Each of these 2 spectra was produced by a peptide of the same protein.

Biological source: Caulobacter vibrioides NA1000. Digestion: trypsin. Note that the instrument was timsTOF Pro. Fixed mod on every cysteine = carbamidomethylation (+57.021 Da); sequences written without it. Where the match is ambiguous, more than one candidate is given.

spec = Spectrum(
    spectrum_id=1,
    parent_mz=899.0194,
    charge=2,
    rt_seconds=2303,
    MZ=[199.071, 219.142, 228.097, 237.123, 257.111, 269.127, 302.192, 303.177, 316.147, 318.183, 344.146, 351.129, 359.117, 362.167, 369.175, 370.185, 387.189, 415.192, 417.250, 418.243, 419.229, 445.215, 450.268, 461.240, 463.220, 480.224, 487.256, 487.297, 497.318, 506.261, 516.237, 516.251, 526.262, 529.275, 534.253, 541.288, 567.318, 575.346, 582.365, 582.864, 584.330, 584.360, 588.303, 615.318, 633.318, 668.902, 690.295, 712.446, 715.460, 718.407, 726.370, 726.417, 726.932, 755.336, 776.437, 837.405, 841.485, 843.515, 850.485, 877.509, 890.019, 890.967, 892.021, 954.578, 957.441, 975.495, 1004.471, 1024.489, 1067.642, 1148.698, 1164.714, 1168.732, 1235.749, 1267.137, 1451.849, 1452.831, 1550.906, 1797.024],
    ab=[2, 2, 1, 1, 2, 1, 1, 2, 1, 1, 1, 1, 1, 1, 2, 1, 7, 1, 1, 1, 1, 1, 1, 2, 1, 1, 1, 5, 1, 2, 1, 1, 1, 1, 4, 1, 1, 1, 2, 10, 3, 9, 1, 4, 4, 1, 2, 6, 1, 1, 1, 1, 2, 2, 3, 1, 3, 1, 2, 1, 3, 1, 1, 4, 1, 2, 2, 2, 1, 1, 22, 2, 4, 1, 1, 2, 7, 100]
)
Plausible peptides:
  VFVDTAPLLEKPLAQR | 0.99
Peak labels: 303.177 [y2 +QR] | 487.297 [y4 +LA] | 584.360 [y5 +P] | 712.446 [y6 +K] | 841.485 [y7 +E] | 954.578 [y8 +L] | 1067.642 [y9 +L] | 1164.714 [y10 +P] | 582.864 [y10++] | 1235.749 [y11 +A] | 668.902 [y12++ +T] | 1451.849 [y13 +D] | 726.417 [y13++] | 1550.906 [y14 +V] | 461.240 [b4] | 633.318 [b6 +TA] | 567.318 [y5-NH3] | 615.318 [b6-H2O] | 890.019 [parent-H2O++] | 1797.024 [parent] | 387.189 [int VDTA] | 463.220 [int FVDT]

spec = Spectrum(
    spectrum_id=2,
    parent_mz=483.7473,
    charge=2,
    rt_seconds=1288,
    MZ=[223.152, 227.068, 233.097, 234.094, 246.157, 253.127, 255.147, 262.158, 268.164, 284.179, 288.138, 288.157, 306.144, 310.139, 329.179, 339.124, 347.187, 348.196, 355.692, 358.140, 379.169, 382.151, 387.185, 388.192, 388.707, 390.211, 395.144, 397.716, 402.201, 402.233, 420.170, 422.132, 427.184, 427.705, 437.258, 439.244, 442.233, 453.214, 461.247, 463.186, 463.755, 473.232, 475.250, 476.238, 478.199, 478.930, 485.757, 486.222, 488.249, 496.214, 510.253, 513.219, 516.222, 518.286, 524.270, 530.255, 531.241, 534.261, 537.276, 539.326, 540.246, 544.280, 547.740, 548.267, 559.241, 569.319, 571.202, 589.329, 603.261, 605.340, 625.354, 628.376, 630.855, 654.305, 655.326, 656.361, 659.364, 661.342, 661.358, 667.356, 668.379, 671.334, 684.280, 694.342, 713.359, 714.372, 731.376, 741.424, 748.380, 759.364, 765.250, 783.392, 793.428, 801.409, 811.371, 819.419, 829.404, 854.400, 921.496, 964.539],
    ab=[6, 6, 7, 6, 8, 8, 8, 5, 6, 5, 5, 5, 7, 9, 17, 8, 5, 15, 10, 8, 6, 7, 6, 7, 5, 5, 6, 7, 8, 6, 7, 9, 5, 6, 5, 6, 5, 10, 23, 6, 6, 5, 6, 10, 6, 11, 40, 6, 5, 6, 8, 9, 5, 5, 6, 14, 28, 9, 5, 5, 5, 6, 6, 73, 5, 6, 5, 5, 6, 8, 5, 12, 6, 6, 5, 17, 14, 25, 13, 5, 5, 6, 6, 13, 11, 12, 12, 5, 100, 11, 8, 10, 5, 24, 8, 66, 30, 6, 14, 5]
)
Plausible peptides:
  FASLSNEAK | 0.99
Peak labels: 347.187 [y3 +EAK] | 548.267 [y5 +SN] | 661.358 [y6 +L] | 748.380 [y7 +S] | 819.419 [y8 +A] | 306.144 [b3 +FAS] | 329.179 [y3-H2O] | 530.255 [y5-H2O] | 531.241 [y5-NH3] | 801.409 [y8-H2O] | 288.138 [b3-H2O] | 488.249 [b5-H2O] | 288.157 [int SLS]

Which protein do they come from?
Epoxyqueuosine reductase (queG, A0A0H3CD15).

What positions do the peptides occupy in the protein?
VFVDTAPLLEKPLAQR (142-157), FASLSNEAK (264-272).

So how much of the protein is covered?
That is 25 of 376 residues, so 7%.